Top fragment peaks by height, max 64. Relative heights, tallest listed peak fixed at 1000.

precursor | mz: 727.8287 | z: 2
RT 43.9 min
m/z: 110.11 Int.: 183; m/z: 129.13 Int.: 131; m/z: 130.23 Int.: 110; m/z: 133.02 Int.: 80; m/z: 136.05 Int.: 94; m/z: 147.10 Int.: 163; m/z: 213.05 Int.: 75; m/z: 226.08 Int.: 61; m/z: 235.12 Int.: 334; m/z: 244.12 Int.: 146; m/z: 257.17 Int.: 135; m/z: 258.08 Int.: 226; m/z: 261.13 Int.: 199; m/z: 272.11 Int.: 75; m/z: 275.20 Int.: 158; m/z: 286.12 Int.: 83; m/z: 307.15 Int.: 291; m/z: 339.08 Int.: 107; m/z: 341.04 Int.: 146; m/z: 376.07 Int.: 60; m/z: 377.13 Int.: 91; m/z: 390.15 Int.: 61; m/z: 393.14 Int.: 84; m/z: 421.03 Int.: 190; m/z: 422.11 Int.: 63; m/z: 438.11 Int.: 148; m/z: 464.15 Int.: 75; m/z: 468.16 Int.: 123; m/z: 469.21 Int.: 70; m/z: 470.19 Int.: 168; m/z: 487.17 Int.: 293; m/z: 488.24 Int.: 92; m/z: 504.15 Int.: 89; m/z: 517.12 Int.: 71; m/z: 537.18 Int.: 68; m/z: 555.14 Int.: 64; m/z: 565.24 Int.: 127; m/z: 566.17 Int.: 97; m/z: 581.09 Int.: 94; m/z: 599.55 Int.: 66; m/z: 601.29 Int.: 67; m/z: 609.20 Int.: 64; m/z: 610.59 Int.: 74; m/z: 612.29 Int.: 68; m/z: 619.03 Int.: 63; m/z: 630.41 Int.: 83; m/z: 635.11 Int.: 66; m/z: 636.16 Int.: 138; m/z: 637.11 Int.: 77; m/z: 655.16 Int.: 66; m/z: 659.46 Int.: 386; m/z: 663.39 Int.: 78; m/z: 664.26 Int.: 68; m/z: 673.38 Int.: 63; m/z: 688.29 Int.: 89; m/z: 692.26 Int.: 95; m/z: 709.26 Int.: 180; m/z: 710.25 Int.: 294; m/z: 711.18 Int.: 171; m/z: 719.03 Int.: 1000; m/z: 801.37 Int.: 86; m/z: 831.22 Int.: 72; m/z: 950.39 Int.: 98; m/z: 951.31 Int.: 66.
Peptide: HPC[Carbamidomethyl]C[Carbamidomethyl]VLSNPDQK, secure, 99%
Mods: carbamidomethylation on C3 and carbamidomethylation on C4; Monoisotopic mass: 1453.6442 Da; Bond coverage: 10 of 11; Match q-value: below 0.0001; Neutral mass: 1453.643 Da; Order not fixed by the main ion series: none
Annotation: 147.10: y1; 275.20: y2; 390.15: y3; 487.17: y4; 601.29: y5; 688.29: y6; 801.37: y7; 659.46: y11(2+); 235.12: b2; 555.14: b4; 129.13: y1-18; 257.17: y2-18; 258.08: y2-17; 470.19: y4-17; 377.13: b3-18; 537.18: b4-18; 636.16: b5-18; 950.39: b8-18; 719.03: parent-18(2+); 488.24: y4 M+1

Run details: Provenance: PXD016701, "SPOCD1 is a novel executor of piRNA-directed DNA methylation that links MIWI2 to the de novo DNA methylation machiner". Derived from Mus musculus. Sample details: material: foetal testis; time: embryonic day 16.5; genotype: Spocd1 HA-tagged (Spocd1HA/+); treatment: benzonase; extract: anti-HA immunoprecipitation. Digestion of the proteins employed trypsin. Spectra were recorded on Orbitrap Fusion Lumos using HCD fragmentation. Fragment tolerance: 0.5 m/z.